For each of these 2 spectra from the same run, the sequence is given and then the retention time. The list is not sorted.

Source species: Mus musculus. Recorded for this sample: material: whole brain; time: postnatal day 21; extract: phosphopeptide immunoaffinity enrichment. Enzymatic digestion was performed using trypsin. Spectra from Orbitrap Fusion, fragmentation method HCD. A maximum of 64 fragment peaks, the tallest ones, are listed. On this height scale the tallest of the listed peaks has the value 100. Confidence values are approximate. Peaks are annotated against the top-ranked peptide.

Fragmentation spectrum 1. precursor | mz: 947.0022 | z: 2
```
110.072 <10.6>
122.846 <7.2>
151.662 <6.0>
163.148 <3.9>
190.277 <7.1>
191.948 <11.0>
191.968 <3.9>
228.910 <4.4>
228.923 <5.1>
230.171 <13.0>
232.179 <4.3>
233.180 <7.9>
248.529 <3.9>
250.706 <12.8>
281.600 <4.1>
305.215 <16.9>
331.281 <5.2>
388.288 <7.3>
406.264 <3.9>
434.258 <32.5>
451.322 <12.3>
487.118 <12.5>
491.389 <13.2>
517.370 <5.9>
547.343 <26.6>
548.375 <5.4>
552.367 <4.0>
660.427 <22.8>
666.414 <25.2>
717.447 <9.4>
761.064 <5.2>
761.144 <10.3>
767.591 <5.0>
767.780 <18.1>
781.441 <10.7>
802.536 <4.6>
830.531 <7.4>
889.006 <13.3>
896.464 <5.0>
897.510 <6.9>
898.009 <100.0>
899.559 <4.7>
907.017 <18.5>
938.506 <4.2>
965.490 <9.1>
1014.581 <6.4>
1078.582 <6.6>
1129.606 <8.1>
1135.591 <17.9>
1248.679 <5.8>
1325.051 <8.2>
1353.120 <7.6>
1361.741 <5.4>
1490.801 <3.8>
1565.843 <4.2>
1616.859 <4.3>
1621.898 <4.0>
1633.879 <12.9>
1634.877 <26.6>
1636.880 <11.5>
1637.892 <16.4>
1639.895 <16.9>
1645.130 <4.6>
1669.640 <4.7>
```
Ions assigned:
m/z 451.322: y1 +K(+304.21)
m/z 552.367: y2 +T
m/z 666.414: y4 +GG
m/z 781.441: y5 +D
m/z 896.464: y6 +D
m/z 434.258: b1 +(+304.21)-E
m/z 547.343: b2 +L
m/z 660.427: b3 +L
m/z 717.447: b4 +G
m/z 830.531: b5 +L
m/z 965.490: y7-98
m/z 1078.582: y8-98
m/z 1135.591: y9-98
m/z 1248.679: y10-98
m/z 899.559: b6-98
m/z 1014.581: b7-98
m/z 1129.606: b8-98
m/z 406.264: a1
m/z 802.536: a5
m/z 898.009: parent-98^2
m/z 305.215: intact tag
Top hit: (+304.21)-ELLGLS(+79.97)DDGGTK(+304.21) 99%
Eluted at 108.4 min

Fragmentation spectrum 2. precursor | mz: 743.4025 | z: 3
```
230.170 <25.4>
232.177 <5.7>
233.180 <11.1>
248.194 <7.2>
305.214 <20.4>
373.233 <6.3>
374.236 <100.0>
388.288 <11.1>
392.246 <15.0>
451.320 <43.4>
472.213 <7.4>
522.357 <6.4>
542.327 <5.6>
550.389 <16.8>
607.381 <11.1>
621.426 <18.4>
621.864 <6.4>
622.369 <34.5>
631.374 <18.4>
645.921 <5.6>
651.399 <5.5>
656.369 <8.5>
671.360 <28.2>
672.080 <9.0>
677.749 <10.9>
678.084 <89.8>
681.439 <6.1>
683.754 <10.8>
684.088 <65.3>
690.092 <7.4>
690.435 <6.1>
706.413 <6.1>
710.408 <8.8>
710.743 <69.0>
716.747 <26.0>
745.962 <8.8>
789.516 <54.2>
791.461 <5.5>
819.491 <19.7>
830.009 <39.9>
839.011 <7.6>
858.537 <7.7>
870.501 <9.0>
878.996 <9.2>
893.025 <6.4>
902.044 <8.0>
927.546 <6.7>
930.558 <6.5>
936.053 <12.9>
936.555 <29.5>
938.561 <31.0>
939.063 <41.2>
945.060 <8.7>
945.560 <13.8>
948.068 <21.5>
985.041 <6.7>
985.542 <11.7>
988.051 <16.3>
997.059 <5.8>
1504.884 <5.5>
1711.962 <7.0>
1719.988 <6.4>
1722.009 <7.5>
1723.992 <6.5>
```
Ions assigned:
m/z 451.320: y1 +K(+304.21)
m/z 550.389: y2 +V
m/z 621.426: y3 +A
m/z 789.516: y5 +PA
m/z 878.996: y11^2
m/z 472.213: b1 +(+304.21)-S(+79.97)
m/z 858.537: y6-98
m/z 645.921: y7-98^2
m/z 681.439: y8-98^2
m/z 745.962: y9-98^2
m/z 830.009: y11-98^2
m/z 542.327: b3-98
m/z 710.743: parent-98^3
m/z 305.214: intact tag
Top hit: (+304.21)-S(+79.97)PAEAK(+304.21)S(+79.97)PAAVK(+304.21) 99%
Eluted at 60.8 min